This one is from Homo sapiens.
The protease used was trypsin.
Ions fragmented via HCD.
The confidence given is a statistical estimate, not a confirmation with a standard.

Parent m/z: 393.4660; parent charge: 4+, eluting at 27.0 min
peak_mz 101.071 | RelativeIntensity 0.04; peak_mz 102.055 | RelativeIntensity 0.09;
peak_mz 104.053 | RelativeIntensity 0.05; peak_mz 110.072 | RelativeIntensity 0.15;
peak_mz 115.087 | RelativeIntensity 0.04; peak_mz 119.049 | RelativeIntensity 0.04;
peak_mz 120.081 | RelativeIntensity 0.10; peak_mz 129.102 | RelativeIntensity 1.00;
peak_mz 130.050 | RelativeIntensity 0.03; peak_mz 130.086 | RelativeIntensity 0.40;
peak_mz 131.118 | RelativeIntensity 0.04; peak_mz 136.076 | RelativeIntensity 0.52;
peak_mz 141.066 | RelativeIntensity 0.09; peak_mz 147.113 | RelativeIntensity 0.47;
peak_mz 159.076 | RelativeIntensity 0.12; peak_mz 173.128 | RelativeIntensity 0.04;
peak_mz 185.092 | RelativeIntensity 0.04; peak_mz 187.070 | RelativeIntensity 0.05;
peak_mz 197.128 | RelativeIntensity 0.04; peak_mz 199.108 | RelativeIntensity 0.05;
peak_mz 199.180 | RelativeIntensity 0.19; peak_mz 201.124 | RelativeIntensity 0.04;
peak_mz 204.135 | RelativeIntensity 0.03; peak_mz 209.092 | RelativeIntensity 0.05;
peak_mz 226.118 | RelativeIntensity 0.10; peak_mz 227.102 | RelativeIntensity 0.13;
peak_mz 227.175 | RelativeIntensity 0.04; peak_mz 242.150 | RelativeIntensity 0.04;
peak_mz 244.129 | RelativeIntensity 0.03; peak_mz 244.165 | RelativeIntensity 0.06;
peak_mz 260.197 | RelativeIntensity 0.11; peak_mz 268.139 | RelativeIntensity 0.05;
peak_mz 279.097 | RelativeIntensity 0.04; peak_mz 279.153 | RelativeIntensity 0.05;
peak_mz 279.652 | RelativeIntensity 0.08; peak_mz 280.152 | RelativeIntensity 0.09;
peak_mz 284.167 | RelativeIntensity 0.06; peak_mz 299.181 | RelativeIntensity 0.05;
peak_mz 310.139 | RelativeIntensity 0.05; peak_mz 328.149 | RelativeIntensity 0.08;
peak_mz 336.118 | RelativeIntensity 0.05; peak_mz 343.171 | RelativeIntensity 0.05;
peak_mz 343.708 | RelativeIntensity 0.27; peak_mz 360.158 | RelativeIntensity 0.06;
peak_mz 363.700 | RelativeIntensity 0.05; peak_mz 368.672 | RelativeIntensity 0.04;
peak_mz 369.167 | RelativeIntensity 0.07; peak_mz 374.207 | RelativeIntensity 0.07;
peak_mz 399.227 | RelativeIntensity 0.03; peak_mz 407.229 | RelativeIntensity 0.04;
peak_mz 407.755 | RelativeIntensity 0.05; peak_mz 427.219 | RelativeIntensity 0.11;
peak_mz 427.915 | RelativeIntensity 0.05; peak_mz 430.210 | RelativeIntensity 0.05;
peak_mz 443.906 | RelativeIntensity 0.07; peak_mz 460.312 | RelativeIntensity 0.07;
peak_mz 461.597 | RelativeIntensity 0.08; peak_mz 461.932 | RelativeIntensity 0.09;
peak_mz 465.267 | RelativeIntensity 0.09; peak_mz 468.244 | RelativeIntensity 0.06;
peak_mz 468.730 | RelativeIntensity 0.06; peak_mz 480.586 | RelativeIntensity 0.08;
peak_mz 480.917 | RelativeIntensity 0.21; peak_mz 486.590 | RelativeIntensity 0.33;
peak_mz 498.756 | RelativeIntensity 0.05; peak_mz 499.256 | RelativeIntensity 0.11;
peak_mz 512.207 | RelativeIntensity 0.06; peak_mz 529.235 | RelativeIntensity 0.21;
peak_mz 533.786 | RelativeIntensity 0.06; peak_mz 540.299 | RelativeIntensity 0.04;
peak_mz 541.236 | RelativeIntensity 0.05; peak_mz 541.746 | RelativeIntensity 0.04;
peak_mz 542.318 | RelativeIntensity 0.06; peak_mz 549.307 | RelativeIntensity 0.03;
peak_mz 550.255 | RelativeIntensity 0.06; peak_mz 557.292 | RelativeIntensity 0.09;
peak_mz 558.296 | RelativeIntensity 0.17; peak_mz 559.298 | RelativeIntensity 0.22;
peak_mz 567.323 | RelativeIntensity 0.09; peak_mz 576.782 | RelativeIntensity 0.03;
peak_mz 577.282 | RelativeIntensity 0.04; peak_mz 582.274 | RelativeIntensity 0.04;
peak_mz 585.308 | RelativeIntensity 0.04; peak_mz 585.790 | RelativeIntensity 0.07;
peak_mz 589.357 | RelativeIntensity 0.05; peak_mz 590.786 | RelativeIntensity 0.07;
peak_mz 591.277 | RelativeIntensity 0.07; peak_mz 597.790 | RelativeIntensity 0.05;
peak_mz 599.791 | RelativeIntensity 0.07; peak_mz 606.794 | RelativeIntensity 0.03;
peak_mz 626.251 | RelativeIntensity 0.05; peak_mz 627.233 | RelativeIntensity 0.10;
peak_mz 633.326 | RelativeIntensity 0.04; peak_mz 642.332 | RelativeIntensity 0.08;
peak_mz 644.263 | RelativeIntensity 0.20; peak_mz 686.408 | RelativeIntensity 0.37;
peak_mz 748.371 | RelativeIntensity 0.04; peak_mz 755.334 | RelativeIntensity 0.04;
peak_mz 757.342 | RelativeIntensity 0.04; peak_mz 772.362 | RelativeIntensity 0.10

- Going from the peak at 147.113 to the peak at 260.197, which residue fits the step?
  The step is 113.084; leucine or isoleucine (L/I) has residue mass 113.084 and matches it.

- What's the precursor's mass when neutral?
  1569.835 Da, i.e. (m/z − 1.00728) × 4.

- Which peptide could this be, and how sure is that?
  IQREDDKPETVIK [99%]

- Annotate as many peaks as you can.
  y1-H2O (129.102), y1 (147.113), y1-NH3 (130.086), y6 (686.408), y12(3+) (486.590), y6(2+) (343.708), internal QRED (529.235), y2 (260.197), internal PETV (427.219), y8(2+) (465.267), immonium E (102.055), internal PET (328.149), y4 (460.312), y11(3+) (443.906), b10-H2O(2+) (597.790), y5 (589.357), internal PET-H2O (310.139), y7(2+) (407.755), b6 (757.342), b2 (242.150), internal PETVI (540.299), immonium Q (101.071), b10(2+) (606.794)